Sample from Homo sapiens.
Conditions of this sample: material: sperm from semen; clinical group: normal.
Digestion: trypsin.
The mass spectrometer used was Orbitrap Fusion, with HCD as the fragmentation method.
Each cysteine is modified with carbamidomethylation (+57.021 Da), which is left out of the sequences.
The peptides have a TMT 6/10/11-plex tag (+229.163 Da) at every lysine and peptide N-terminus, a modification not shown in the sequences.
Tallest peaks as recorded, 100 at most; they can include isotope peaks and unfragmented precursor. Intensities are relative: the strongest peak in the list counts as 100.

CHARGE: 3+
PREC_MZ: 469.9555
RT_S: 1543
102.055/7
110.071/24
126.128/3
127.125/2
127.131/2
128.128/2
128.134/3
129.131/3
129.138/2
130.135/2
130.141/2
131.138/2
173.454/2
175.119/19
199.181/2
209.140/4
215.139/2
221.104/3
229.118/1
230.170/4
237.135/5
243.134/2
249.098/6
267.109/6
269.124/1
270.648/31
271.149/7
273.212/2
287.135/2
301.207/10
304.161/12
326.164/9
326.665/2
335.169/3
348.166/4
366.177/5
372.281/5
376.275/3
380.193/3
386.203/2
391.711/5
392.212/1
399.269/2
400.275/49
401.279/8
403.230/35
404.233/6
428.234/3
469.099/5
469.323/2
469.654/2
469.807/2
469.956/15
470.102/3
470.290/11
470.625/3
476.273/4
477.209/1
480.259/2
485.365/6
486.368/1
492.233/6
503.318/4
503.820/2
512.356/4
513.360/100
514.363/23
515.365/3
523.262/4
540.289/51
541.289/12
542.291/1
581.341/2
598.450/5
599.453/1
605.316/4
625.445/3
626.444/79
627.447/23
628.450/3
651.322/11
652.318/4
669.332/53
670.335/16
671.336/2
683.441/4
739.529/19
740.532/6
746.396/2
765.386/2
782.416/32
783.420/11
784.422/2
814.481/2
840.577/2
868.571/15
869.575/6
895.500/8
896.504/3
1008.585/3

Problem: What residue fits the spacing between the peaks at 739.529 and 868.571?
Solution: The interval measures 129.042 and matches glutamate (E), residue mass 129.043.

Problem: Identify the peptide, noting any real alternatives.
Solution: AVLLLEHVER [0.99]

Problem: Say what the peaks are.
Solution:
b(3) 513.360
b(4) 626.444
y(5) 669.332
y(4) 540.289
b(2) 400.275
y(3) 403.230
y(6) 782.416
y(4)^2 270.648
Imm-H 110.071
b(4) iso1 627.447
b(3) iso1 514.363
b(5) 739.529
y(1) 175.119
y(5) iso1 670.335
b(6) 868.571
parent^3 469.956
y(2) 304.161
y(4) iso1 541.289
y(6) iso1 783.420
y(5)-18 651.322
parent^3 iso1 470.290
b(1) 301.207
y(5)-18^2 326.164
b(2) iso1 401.279
y(7) 895.500
y(4)^2 iso1 271.149
Imm-E 102.055
b(6) iso1 869.575
b(5) iso1 740.532
EH internal 267.109
EH-18 internal 249.098
a(3) 485.365
y(3) iso1 404.233
a(4) 598.450
a(2) 372.281
HV internal 237.135
EHV internal 366.177
y(6)^2 391.711
intact tag 230.170
y(4)-17 523.262
HV-28 internal 209.140
b(7)^2 503.318
EHV-18 internal 348.166
y(5)^2 335.169
reporter ion 126.128
y(7) iso1 896.504
LEH internal 380.193
parent^3 iso2 470.625
reporter ion 128.134
b(3) iso2 515.365
b(4) iso2 628.450
reporter ion 129.131
y(8) 1008.585
reporter ion 128.128
reporter ion 130.135
reporter ion 131.138
reporter ion 130.141
reporter ion 127.125
y(5) iso2 671.336
reporter ion 129.138
reporter ion 127.131
y(6) iso2 784.422
y(2)-17 287.135
a(1) 273.212
y(5)-18^2 iso1 326.665
y(6)-17 765.386
b(7)^2 iso1 503.820
LE-28 internal 215.139
a(6) 840.577
y(3)-17 386.203
LE internal 243.134
y(6)^2 iso1 392.212
VE internal 229.118
a(3) iso1 486.368
a(4) iso1 599.453
y(4) iso2 542.291

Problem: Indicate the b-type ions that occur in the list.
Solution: b1, b2, b3, b4, b5, b6 and b7.

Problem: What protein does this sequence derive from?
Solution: Long-chain-fatty-acid--CoA ligase 6 (ACSL6, Q9UKU0), residues 206 to 215.